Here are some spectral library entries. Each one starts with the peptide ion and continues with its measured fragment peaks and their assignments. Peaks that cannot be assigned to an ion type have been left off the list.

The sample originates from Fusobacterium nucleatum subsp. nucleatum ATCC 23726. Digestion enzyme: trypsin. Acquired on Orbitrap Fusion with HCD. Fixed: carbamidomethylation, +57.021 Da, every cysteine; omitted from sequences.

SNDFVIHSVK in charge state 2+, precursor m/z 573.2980
110.071[100] imm(H)
120.081[16] imm(F)
129.102[35] y(1)-H2O
130.086[23] y(1)-NH3
147.113[37] y(1)
202.083[26] b(2)
317.110[31] b(3)
333.214[21] y(3)
470.273[30] y(4)
583.357[26] y(5)
Match confidence: 0.90

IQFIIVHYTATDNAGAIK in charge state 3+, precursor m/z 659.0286
225.124[42] b(2)-NH3
233.165[58] internal FI-CO
237.135[25] internal VH
242.150[91] b(2)
260.197[31] y(2)
261.159[100] internal FI
301.130[36] internal HY
350.219[23] internal IVH
374.245[42] internal FII
388.257[27] y(4)
389.219[37] b(3)
573.337[38] y(6)
631.314[48] y(12)++
789.413[32] y(8)
860.450[36] y(9)
961.497[95] y(10)
1124.560[93] y(11)
1261.620[60] y(12)
1360.690[21] y(13)
Match confidence: 0.99

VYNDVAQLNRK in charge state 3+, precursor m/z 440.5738
129.102[36] y(1)-H2O
130.087[12] y(1)-NH3
136.076[100] imm(Y)
147.113[21] y(1)
202.083[6] internal ND-CO
230.078[19] internal ND
235.145[25] a(2)
278.114[6] internal YN
329.147[9] internal NDV
393.142[12] internal YND
417.257[7] y(3)
530.343[12] y(4)
658.401[16] y(5)
712.412[6] y(6)-NH3
729.438[37] y(6)
828.507[9] y(7)
943.533[7] y(8)
Match confidence: 0.95

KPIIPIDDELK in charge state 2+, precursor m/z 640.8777
129.102[29] y(1)-H2O
130.086[13] y(1)-NH3
147.113[19] y(1)
226.155[13] b(2)
260.197[14] y(2)
321.229[22] b(3)-H2O
324.229[12] internal PII
326.172[9] internal PID
339.240[20] b(3)
360.104[6] internal DDE
371.230[7] y(3)-H2O
441.199[17] internal PIDD
452.324[29] b(4)
504.267[12] y(4)
570.242[25] internal PIDDE
619.294[11] y(5)
683.326[16] internal PIDDEL
829.431[100] y(7)
942.515[23] y(8)
1055.599[9] y(9)
1152.652[15] y(10)
Match confidence: 0.99

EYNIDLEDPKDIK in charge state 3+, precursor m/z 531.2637
136.076[100] imm(Y)
147.113[41] y(1)
260.198[64] y(2)
265.119[92] a(2)
275.103[31] b(2)-H2O
293.114[42] b(2)
300.690[17] y(5)++
341.183[48] internal DPK
389.147[46] b(3)-H2O
454.267[18] internal PKDI
600.373[83] y(5)
715.401[14] y(6)
844.442[16] y(7)
1072.551[19] y(9)
Match confidence: 0.90